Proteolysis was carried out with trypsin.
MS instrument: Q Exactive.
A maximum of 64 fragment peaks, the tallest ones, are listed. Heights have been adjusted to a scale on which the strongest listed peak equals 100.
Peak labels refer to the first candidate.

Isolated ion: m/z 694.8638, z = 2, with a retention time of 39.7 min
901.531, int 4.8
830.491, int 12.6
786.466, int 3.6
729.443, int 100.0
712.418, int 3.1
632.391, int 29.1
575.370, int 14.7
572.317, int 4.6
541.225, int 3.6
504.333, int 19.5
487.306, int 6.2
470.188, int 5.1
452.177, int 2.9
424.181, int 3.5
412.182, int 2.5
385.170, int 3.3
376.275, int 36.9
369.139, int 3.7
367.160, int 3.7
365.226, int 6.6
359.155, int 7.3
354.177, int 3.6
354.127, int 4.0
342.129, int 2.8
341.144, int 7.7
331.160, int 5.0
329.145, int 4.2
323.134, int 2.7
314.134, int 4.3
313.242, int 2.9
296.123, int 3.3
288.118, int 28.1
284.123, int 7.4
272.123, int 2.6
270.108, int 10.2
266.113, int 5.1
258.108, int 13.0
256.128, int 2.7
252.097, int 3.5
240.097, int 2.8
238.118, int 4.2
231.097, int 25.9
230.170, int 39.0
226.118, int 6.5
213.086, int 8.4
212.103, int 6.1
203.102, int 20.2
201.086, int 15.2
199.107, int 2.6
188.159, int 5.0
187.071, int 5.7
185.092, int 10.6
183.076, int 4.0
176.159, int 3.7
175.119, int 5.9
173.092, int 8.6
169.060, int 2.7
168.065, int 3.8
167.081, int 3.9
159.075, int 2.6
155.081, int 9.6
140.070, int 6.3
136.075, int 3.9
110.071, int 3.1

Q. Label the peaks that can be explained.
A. internal PG 155.08, internal EG-CO 159.08, internal EG-H2O 169.06, internal AT 173.09, internal AE-H2O 183.08, internal EG 187.07, internal TP 199.11, internal AE 201.09, a(2) 203.10, b(2)-H2O 213.09, internal PGA 226.12, intact tag 230.17, b(2) 231.10, internal TPG-H2O 238.12, internal EGA-H2O 240.10, internal TPG 256.13, internal EGA 258.11, b(3)-H2O 270.11, internal AEA 272.12, b(3) 288.12, internal GAEA 329.15, a(4) 331.16, b(4)-H2O 341.14, internal PGAQ 354.18, b(4) 359.16, y(1) 376.28, b(5)-H2O 470.19, y(2)-NH3 487.31, y(2) 504.33, b(6)-H2O 541.23, y(3) 575.37, y(4) 632.39, y(5)-NH3 712.42, y(5) 729.44, y(6) 830.49, y(7) 901.53

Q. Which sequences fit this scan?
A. TEGAEATPGAQK[+229.1629]
Assignment confidence: near certain

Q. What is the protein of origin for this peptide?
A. Gamma-interferon-inducible protein 16 (IFI16, Q16666), residues 117 to 128.

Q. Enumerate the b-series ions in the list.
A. b2, b3 and b4.